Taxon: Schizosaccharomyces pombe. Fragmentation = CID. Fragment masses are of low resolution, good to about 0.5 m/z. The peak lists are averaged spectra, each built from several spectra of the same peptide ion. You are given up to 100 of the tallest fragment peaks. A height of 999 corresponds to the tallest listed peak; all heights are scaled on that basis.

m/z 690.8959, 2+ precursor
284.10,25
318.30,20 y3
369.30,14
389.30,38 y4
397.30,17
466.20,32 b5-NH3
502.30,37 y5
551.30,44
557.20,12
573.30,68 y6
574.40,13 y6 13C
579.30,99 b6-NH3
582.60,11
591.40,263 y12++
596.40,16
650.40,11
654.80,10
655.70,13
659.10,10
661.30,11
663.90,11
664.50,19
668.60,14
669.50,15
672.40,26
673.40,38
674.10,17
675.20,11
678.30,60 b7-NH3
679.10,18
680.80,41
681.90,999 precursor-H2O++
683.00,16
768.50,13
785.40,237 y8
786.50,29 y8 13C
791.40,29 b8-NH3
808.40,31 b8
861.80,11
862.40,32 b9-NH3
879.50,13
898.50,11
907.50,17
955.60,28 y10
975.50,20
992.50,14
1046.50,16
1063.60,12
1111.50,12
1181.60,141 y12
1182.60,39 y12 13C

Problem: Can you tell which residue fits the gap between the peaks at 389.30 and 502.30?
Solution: Gap of 113.00 observed, consistent with residue mass 113.08 for leucine or isoleucine (L/I).

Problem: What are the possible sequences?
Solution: QAPEGIVIALAGNK (99%)